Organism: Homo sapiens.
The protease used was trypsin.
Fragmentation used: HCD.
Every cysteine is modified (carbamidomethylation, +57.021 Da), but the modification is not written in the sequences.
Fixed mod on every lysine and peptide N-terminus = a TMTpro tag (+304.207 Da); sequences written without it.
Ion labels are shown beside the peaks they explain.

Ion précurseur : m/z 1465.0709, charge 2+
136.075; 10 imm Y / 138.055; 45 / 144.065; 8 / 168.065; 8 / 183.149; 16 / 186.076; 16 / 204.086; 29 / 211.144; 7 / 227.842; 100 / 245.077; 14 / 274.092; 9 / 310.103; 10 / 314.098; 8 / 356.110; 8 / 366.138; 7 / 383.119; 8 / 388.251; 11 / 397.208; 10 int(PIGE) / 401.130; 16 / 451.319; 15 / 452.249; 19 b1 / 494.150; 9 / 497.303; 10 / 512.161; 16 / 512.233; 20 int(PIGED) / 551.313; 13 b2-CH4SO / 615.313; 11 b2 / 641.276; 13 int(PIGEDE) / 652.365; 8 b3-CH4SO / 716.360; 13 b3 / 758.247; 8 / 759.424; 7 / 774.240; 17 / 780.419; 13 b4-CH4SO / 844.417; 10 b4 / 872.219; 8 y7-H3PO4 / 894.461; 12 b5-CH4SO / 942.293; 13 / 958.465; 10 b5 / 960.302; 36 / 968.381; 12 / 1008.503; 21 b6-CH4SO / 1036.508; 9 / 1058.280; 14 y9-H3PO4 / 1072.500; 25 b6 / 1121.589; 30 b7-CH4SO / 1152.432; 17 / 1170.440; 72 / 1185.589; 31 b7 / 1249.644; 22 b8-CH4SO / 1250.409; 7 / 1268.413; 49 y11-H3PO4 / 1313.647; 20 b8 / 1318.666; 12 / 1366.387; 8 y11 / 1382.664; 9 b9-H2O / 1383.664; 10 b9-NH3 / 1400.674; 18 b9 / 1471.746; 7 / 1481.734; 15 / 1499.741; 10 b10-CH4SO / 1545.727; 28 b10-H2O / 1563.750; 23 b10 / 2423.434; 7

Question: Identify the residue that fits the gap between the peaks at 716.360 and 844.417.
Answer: The spacing comes out at 128.057. That corresponds to glutamine (Q), residue mass 128.059.

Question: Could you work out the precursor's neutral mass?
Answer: By the relation M = (m/z − 1.00728) × 2, M is 2928.127 Da.

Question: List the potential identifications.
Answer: M[+15.9949]YTQNNIQSYPIGEDEES[+79.9663]ES[+79.9663]D, 99%

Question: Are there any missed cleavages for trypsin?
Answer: It has none.

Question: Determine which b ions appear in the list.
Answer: b1, b2, b3, b4, b5, b6, b7, b8, b9 and b10.

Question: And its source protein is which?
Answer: Synaptic vesicular amine transporter (SLC18A2, Q05940), residues 494 to 514.

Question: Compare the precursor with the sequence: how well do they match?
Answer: Using the theoretical m/z of 1465.0702, one obtains an error of +0.5 ppm.